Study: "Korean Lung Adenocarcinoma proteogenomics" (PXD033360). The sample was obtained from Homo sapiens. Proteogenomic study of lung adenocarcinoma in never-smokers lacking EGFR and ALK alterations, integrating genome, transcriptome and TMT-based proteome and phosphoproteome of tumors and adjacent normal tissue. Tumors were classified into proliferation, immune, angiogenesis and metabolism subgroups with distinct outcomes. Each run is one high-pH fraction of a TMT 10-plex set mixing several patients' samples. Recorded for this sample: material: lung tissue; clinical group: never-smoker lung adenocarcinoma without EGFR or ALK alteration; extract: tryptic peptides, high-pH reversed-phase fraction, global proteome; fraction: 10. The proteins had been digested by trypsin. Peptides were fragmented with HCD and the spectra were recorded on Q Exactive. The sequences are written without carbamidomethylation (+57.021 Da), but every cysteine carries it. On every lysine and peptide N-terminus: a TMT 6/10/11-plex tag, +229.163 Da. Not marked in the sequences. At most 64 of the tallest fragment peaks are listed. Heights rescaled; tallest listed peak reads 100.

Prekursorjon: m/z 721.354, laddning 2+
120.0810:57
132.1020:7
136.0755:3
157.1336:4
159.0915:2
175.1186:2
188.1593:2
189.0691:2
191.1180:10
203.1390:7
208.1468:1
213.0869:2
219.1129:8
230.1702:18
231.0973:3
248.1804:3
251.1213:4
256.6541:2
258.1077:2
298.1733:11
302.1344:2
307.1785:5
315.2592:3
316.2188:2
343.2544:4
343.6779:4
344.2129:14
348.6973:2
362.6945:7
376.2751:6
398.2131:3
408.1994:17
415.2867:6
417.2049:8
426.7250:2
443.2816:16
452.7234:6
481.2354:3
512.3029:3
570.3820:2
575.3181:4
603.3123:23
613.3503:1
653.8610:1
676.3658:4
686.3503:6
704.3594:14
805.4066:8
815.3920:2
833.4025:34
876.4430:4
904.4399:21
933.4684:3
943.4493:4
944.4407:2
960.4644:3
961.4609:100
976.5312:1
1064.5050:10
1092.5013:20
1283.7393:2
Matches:
* NVCTEAGMFAI, 0.99
Modified residues: only the fixed ones
Molecular formula: C59[13C]4H101N14[15N]O19S2
Theoretical neutral mass: 1440.6944 Da
Explained intensity: 78%
From protein: 26S proteasome regulatory subunit 10B (PSMC6, P62333)
Protein's organism: Homo sapiens
Peptide ends: one end was not made by the enzyme
Annotated peaks: 120.0810 = immonium F, 132.1020 = y1, 189.0691 = internal-GM, 191.1180 = internal-FA-28, 203.1390 = y2, 213.0869 = internal-TE-18, 219.1129 = internal-FA, 230.1702 = whole tag, 231.0973 = internal-TE, 258.1077 = internal-EAG, 302.1344 = internal-TEA, 316.2188 = a1, 344.2129 = b1, 415.2867 = a2, 443.2816 = b2, 575.3181 = a3, 603.3123 = b3, 676.3658 = a4, 686.3503 = b4-18, 704.3594 = b4, 805.4066 = a5, 815.3920 = b5-18, 833.4025 = b5, 876.4430 = a6, 904.4399 = b6, 933.4684 = a7, 943.4493 = b7-18, 944.4407 = b7-17, 961.4609 = b7, 1064.5050 = a8, 1092.5013 = b8